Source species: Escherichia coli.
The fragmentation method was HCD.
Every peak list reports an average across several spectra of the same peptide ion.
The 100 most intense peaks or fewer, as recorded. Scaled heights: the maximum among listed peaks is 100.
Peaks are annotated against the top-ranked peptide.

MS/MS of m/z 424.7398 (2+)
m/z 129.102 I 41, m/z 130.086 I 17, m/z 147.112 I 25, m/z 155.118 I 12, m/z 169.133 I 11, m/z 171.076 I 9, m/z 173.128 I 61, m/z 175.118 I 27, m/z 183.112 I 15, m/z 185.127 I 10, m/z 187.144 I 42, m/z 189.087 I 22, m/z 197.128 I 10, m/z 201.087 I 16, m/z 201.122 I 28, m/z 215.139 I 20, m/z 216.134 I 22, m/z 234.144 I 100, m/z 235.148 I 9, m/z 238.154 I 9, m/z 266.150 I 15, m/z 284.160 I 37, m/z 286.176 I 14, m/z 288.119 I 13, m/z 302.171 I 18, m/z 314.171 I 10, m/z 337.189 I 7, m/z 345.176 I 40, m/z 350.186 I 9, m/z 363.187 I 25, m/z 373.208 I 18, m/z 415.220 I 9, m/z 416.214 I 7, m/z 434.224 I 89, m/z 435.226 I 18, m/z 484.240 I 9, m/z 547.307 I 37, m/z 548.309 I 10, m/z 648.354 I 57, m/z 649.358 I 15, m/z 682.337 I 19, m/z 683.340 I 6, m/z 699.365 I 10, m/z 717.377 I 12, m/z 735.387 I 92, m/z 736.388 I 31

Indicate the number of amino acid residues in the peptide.
The peptide has 8 residues.

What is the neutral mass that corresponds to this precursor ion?
Mass (neutral) 847.465 Da, computed as (m/z − 1.00728) × 2.

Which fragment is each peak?
y1 +K	147.112
y2 +S	234.144
y3 +E	363.187
y4 +A	434.224
y5 +I	547.307
y6 +T	648.354
y7 +S	735.387
b2 +IS	201.122
b3 +T	302.171
y1-18	129.102
y1-17	130.086
y2-18	216.134
y3-18	345.176
y4-18	416.214
y7-18	717.377
b2-18	183.112
b3-18	284.160
a2	173.128
internal ST-18	171.076
internal IA	185.127
internal TI-28	187.144
internal ST	189.087
internal TI-18	197.128
internal AE	201.087
internal TI	215.139
internal TIA	286.176
internal AES	288.119
internal IAE	314.171
internal STIA	373.208
internal TIAE	415.220
y2+i	235.148
y4+i	435.226
y5+i	548.309
y6+i	649.358
y7+i	736.388

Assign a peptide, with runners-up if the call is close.
ISTIAESK
Posterior probability: 0.99

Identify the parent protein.
Glutamate decarboxylase alpha (gadA, P69908), residues 23 to 30 (shared; other genes: 1).